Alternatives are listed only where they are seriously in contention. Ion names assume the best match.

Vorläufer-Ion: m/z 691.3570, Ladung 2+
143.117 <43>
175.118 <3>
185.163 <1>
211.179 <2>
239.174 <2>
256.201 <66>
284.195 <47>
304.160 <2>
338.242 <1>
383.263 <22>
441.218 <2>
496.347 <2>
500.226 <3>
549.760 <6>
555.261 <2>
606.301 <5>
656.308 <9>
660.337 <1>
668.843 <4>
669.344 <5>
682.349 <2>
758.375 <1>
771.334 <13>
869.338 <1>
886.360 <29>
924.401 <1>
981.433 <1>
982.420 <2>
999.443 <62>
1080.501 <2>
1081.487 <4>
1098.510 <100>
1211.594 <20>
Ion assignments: 143.12 is a1, 175.12 is y1, 256.20 is a2, 284.20 is b2, 304.16 is y2, 383.26 is b3, 441.22 is y3, 496.35 is b4, 500.23 is y8++, 549.76 is y9++, 555.26 is y4, 606.30 is y10++, 656.31 is y5, 682.35 is p-H2O++, 771.33 is y6, 869.34 is y7-NH3, 886.36 is y7, 981.43 is y8-H2O, 982.42 is y8-NH3, 999.44 is y8, 1080.50 is y9-H2O, 1081.49 is y9-NH3, 1098.51 is y9, 1211.59 is y10
Peptide: [Carbamidomethyl]-ILVLDDTNHER
Match probability: 75%
Precursor neutral mass: 1380.699 Da

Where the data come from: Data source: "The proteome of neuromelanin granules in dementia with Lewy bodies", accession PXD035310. The sample was obtained from Homo sapiens. Peptides were generated by digestion with trypsin. How were the spectra acquired? On Orbitrap Fusion Lumos, using HCD.